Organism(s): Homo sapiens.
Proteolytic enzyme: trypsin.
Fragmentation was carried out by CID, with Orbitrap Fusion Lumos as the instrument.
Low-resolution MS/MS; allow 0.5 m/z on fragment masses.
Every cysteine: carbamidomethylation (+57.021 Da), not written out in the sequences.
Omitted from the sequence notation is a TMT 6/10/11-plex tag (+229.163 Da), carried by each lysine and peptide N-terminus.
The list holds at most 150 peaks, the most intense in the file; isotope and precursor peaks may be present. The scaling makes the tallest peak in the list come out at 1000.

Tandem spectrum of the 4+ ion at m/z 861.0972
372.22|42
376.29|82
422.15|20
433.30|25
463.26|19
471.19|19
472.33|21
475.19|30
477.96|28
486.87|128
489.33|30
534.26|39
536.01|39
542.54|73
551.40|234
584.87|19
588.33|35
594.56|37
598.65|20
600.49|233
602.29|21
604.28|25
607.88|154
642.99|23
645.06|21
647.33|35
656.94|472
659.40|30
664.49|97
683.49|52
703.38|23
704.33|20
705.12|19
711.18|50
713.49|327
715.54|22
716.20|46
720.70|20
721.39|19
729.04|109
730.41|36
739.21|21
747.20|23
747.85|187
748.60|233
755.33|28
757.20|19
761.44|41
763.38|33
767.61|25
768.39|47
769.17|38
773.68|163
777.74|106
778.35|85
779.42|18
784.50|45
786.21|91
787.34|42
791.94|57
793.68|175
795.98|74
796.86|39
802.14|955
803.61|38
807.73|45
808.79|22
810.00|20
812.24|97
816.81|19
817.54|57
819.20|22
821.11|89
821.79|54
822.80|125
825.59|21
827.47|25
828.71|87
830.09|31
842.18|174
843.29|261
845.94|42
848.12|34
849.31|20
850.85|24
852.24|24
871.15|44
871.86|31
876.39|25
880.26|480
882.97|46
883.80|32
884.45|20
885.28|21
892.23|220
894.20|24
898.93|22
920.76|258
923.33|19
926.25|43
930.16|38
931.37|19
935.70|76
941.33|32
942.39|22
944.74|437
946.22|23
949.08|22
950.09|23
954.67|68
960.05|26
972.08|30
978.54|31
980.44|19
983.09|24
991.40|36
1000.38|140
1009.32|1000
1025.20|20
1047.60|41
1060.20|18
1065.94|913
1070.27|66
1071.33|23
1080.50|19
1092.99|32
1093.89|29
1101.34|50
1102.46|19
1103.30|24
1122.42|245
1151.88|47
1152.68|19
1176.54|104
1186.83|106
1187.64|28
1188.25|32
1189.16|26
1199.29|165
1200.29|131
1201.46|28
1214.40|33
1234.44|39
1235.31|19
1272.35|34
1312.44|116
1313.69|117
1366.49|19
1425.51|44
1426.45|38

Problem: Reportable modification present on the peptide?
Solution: Yes, list phosphorylation on S4.

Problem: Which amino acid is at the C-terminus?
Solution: Phenylalanine, F.

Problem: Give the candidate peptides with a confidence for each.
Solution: EDNS(ph)EGEEILEEVGGDLEEEDDHHMEF - 99%

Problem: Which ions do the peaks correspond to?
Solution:
486.87: b7-H3PO4++
551.40: b8-H3PO4++
588.33: b3
656.94: b9++
664.49: b10-H3PO4++
713.49: b10++
748.60: y19+++
755.33: b4
786.21: b5-H3PO4
787.34: b5-H3PO4 isotope
802.14: y13++
843.29: b6-H3PO4 or b13-H3PO4++
880.26: y15++
884.45: b5
892.23: b13++
920.76: b14++
941.33: b6
942.39: b6 isotope
944.74: y16++
1009.32: y17++
1122.42: y19++
1186.83: y20++
1199.29: b8
1200.29: b8 isotope
1312.44: b9
1425.51: b10
1426.45: b10 isotope

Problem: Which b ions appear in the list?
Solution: b3, b4, b5, b6, b8, b9, b10, b13 and b14.